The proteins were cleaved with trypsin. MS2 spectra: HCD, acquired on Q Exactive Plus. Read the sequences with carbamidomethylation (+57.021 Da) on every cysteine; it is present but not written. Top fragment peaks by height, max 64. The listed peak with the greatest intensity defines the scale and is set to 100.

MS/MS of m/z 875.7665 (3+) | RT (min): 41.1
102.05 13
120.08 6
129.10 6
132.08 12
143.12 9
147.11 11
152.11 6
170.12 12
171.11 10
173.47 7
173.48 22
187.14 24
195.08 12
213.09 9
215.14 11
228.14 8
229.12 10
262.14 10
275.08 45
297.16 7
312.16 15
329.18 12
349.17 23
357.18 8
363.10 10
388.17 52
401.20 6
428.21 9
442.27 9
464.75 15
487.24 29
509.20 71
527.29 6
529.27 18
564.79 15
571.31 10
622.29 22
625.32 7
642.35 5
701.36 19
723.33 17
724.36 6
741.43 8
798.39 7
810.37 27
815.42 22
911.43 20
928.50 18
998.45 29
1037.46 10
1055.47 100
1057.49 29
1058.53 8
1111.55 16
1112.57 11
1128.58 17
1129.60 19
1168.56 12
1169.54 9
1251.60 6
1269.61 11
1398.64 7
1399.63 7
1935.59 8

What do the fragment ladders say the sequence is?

Precursor: m/z 875.7665; charge: 3+; neutral mass: 2624.278 Da.

y ions read from the C-terminal end; the starting point is water plus a proton (19.018):
y1 147.11: +128.09 = K
y2 262.14: +115.03 = D
y3 349.17: +87.03 = S
y4 509.20: +160.03 = C(+57.02)
y5 622.29: +113.09 = L/I
y6 723.33: +101.04 = T
y7 810.37: +87.04 = S
y9 998.45: +188.08 = possibly G + M, or S + T (order not shown)
y10 1055.47: +57.02 = G
y11 1168.56: +113.09 = L/I
y12 1269.61: +101.05 = T
y13 1398.64: +129.03 = E
From the final y ion to the whole peptide (MH+): 1226.64 = a gap of unknown composition

b ladder from the N-terminus, baseline proton = 1.007:
b2 275.08: +274.07 = possibly C(+57.02) + N (order not shown)
b3 388.17: +113.09 = L/I
b4 487.24: +99.07 = V
b ion 701.36: +214.12 = possibly L/I + T (order not shown)
b ion 815.42: +114.06 = N
b ion 928.50: +113.08 = L/I
b ion 1128.58: +200.08 = possibly A + E (order not shown)

Across the two ladders, b 1128.58 to the complement of y 1398.64: 99.07 = V

Reading, N- to C-terminus: <gap 274.07>LV<gap 214.12>NL<gap 200.08>VETLG<gap 188.08>STLCSDK (unresolved stretches are given as masses). I and L are not distinguished.

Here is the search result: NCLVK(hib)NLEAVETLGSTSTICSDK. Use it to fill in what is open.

274.07 Da is NC(cam), whose residues add up to 274.074.
214.12 Da is K(hib), whose residues add up to 214.132.
200.08 Da is EA, whose residues add up to 200.080.
188.08 Da is ST, whose residues add up to 188.080.
Total: 2624.267 Da calculated, 2624.278 Da from the precursor.

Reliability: 90%
Fragment ions: 102.05 E immonium, 129.10 y1-H2O, 143.12 internal AV-CO, 147.11 y1, 171.11 internal AV, 187.14 internal TL-CO, 215.14 internal TL, 228.14 internal NL, 229.12 internal VE, 262.14 y2, 275.08 b2, 329.18 internal K(hib)N, 349.17 y3, 357.18 internal NLE, 363.10 internal CSD, 388.17 b3, 428.21 internal NLEA, 442.27 internal K(hib)NL, 464.75 b7²⁺, 487.24 b4, 509.20 y4, 529.27 b8²⁺, 564.79 b9²⁺, 571.31 internal K(hib)NLE, 622.29 y5, 701.36 b5, 723.33 y6, 798.39 b6-NH3, 810.37 y7, 815.42 b6, 928.50 b7, 998.45 y9, 1037.46 y10-H2O, 1055.47 y10, 1111.55 b9-NH3, 1128.58 b9, 1168.56 y11, 1251.60 y12-H2O, 1269.61 y12, 1398.64 y13, 1399.63 y13+i